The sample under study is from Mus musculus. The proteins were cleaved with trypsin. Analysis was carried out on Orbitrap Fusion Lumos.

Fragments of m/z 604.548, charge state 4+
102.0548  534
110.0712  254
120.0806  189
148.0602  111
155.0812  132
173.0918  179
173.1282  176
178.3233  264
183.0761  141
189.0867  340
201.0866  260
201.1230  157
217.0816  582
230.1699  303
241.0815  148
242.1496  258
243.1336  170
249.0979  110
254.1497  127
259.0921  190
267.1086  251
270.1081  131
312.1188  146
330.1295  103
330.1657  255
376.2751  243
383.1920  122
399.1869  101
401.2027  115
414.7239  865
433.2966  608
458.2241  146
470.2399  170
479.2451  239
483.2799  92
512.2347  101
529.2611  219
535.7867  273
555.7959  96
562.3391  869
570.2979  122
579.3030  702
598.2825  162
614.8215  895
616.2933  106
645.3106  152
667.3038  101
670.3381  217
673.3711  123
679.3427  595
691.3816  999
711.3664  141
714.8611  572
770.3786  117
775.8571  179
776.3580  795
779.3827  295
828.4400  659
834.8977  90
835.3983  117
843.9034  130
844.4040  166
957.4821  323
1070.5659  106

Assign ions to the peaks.
102.0548 -> immonium E; 110.0712 -> immonium H; 173.0918 -> EA-CO internal; 173.1282 -> SL-CO internal; 183.0761 -> EA-H2O internal; 189.0867 -> a2; 201.0866 -> EA internal; 201.1230 -> SL internal; 217.0816 -> b2; 230.1699 -> whole tag; 241.0815 -> EE-H2O internal; 242.1496 -> LQ internal; 243.1336 -> EL internal; 249.0979 -> EH-H2O internal; 259.0921 -> EE internal; 267.1086 -> EH internal; 312.1188 -> EEA-H2O internal; 330.1295 -> EEA internal; 330.1657 -> b3; 376.2751 -> y1; 401.2027 -> ASLE internal; 414.7239 -> y5++; 433.2966 -> y2; 458.2241 -> b4; 470.2399 -> y6-H2O++; 479.2451 -> y6++; 512.2347 -> b5-NH3; 529.2611 -> b5; 535.7867 -> y7++; 562.3391 -> y3; 570.2979 -> y8-H2O++; 579.3030 -> y8++; 598.2825 -> b6-H2O; 614.8215 -> y9++; 616.2933 -> b6; 670.3381 -> y10-H2O++; 673.3711 -> y4-H2O; 679.3427 -> y10++; 691.3816 -> y4; 711.3664 -> b7-H2O; 714.8611 -> y11++; 770.3786 -> y12-H2O++; 779.3827 -> y12++; 828.4400 -> y5; 834.8977 -> y13-H2O++; 835.3983 -> y13-NH3++; 843.9034 -> y13++; 844.4040 -> y13++ isotope; 957.4821 -> y6; 1070.5659 -> y7

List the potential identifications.
- SELQASLEEAEASLEHEEGK(tmt) (99%)

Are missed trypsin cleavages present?
Missed sites: 0.

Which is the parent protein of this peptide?
Myosin-4 (Myh4, Q5SX39), residues 1542 to 1561.